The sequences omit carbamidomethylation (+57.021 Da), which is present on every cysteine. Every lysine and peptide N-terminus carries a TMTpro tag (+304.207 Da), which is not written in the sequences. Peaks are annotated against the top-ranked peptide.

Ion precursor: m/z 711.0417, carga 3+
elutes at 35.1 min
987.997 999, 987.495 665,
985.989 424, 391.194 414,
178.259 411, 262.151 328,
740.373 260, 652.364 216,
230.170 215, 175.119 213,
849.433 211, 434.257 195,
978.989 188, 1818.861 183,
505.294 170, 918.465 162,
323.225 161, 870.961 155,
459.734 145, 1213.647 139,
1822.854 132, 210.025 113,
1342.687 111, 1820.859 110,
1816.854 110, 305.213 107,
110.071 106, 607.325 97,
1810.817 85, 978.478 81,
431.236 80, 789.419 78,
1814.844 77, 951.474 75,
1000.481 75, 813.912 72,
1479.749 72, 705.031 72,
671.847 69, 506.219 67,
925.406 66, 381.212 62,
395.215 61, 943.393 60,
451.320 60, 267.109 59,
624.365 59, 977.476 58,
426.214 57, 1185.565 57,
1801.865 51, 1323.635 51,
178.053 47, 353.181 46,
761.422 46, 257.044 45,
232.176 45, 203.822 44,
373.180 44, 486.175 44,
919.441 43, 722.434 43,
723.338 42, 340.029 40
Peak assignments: 175.119 -> y1+; 262.151 -> y2+; 391.194 -> y3+; 506.219 -> y4+; 1213.647 -> y7+; 607.325 -> y7++; 1342.687 -> y8+; 671.847 -> y8++; 1479.749 -> y9+; 740.373 -> y9++; 813.912 -> y10++; 849.433 -> y11++; 434.257 -> b1+; 505.294 -> b2+; 652.364 -> b3+; 789.419 -> b4+; 395.215 -> b4++; 918.465 -> b5+; 459.734 -> b5++; 870.961 -> b9++; 978.989 -> b11++; 373.180 -> y3-H2O+; 624.365 -> a3+; 761.422 -> a4+; 705.031 -> p-H2O+++; 267.109 -> HE internal; 110.071 -> imm. H; 305.213 -> tag ion
Putative peptide: EAFHEFQKDESR
Estimated probability: 0.99
Close rivals: none in contention
Modified residues: only the fixed ones | Molecular formula: C82[13C]14H145N21[15N]4O29 | Calculated monoisotopic mass: 2130.0991 Da | Mass error: +1.9 ppm | Bonds covered: 9 of 11 | Protein: Phosphorylase b kinase regulatory subunit beta (Phkb, Q7TSH2) | Protein positions: 1022-1033 | Species: Mus musculus

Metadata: This sample is of Mus musculus origin. The protease here was trypsin. The peptide ions were fragmented by HCD; the mass spectrometer was Orbitrap Fusion Lumos.